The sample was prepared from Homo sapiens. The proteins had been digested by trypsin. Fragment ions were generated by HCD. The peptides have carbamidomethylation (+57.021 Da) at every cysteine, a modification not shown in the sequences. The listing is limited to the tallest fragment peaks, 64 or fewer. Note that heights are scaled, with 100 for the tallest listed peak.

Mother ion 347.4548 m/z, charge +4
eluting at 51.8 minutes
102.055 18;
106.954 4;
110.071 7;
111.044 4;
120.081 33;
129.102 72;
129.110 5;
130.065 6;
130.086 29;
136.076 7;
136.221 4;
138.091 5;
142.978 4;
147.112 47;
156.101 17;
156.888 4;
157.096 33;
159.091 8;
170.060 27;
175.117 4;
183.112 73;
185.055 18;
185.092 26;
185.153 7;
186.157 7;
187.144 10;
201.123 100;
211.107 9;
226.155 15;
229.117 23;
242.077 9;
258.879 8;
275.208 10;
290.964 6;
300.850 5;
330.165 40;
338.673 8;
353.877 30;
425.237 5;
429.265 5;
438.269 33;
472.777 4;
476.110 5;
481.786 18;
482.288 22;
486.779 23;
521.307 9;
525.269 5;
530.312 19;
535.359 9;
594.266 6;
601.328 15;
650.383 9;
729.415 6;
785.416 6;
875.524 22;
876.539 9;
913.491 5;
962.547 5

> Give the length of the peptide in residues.
12 residues long.

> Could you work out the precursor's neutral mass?
The calculation (m/z − 1.00728) × 4 returns 1385.790 Da.

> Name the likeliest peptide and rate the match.
VEVPSPKDFLKK - 99%

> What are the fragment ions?
147.112 y1 | 275.208 y2 | 535.359 y4 | 650.383 y5 | 875.524 y7 | 438.269 y7^2 | 481.786 y8^2 | 530.312 y9^2 | 353.877 y9^3 | 229.117 b2 | 425.237 b4 | 129.102 y1-H2O | 130.086 y1-NH3 | 429.265 y7-H2O^2 | 472.777 y8-H2O^2 | 521.307 y9-H2O^2 | 211.107 b2-H2O | 201.123 a2 | 157.096 int. PS-CO | 185.092 int. PS | 226.155 int. PK | 601.328 int. PKDFL | 102.055 imm(E) | 120.081 imm(F)

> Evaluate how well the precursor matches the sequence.
With a calculated m/z of 347.4552, the error comes to -1.3 ppm.

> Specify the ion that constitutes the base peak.
Identity of m/z 201.123: a2 - the first 2 residues (VE), charge 1+, minus CO.